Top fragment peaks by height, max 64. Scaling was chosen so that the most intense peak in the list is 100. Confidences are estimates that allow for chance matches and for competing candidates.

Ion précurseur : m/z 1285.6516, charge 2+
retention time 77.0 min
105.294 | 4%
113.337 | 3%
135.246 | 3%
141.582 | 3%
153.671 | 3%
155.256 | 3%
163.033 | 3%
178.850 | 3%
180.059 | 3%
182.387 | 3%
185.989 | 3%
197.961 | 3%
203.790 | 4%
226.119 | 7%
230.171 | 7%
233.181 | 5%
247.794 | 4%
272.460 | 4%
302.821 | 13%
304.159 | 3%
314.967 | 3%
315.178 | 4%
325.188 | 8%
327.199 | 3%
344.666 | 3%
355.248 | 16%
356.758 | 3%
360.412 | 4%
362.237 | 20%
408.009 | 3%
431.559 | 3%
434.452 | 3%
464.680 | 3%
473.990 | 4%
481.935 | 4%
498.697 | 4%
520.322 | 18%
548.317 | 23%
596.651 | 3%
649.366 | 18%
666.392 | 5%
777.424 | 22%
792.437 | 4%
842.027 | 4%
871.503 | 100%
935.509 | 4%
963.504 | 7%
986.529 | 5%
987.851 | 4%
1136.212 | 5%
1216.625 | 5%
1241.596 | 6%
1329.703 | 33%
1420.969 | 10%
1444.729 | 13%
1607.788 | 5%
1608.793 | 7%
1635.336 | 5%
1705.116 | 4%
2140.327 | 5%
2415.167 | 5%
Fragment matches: {"871.503": "y8", "986.529": "y9", "1216.625": "y11", "1329.703": "y12", "1444.729": "y13", "1607.788": "y14", "362.237": "b1", "548.317": "b2", "649.366": "b3", "777.424": "b4", "963.504": "b5", "1241.596": "b7", "520.322": "a2", "935.509": "a5", "226.119": "PQ internal", "315.178": "GTR internal", "325.188": "PQV internal", "1608.793": "y14 iso1"}
Interpretation: [+304.2071]-GWTQWYDLTEDGTRPQVIT - 99%
Modified residues: a TMTpro tag on the N-terminus | Chemical formula: C110[13C]7H173N27[15N]2O36 | Precursor error: +4.4 ppm | Taxon: Mus musculus | Order not fixed by the main ion series: T9-E10, G12-T19

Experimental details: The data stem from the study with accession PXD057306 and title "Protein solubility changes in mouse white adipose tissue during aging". Sampled organism(s): Mus musculus. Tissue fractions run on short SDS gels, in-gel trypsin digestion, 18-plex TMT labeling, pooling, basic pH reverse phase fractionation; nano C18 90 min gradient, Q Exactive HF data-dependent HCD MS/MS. Conditions of this sample: run type: fraction series; material: white adipose tissue; fraction: basic pH reverse phase fraction 40. Proteins were cut into peptides with trypsin. Spectra from Q Exactive HF, fragmentation method HCD.